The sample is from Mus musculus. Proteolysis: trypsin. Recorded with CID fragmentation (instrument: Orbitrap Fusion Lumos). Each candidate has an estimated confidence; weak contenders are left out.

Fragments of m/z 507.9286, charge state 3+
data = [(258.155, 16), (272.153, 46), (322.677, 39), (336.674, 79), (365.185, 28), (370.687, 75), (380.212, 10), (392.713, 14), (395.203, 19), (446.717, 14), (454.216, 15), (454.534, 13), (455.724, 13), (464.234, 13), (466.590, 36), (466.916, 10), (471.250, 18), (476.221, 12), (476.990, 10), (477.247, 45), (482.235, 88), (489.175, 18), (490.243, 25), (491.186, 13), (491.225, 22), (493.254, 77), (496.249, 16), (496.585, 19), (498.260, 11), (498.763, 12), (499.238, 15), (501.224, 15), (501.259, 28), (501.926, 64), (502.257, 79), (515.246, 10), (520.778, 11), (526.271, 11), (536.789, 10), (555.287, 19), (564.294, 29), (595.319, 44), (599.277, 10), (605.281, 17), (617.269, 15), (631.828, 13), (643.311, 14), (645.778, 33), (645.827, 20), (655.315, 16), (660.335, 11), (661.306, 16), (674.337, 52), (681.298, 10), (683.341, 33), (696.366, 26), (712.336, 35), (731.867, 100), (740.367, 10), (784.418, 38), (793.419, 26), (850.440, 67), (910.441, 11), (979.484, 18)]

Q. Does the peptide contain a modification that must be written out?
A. No.

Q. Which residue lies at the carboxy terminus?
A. It is arginine (R).

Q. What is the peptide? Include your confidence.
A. RRTEEGPTLSYGR - very high, 99%

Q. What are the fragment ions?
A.
  395.203 y3
  482.235 y4
  595.319 y5
  696.366 y6
  793.419 y7
  850.440 y8
  979.484 y9
  490.243 y9^2+
  683.341 y12^2+
  272.153 b4^2+
  336.674 b5^2+
  365.185 b6^2+
  464.234 b8^2+
  520.778 b9^2+
  564.294 b10^2+
  645.827 b11^2+
  674.337 b12^2+
  526.271 b4-NH3
  655.315 b5-NH3
  712.336 b6-NH3
  910.441 b8-NH3
  455.724 b8-NH3^2+
  555.287 b10-H2O^2+
  501.926 parent-H2O^3+
  502.257 parent-NH3^3+
  258.155 int(RT)

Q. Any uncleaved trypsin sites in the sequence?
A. 2, C-terminal to R1 and R2.

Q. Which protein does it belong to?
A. Matrin-3 (Matr3, Q8K310), residues 148 to 160 (shared; other genes: 1).

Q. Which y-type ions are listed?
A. y3, y4, y5, y6, y7, y8, y9 and y12.

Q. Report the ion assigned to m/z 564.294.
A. The ion b10^2+ gives the peak at m/z 564.294; it corresponds to the first 10 residues (RRTEEGPTLS), charge 2+.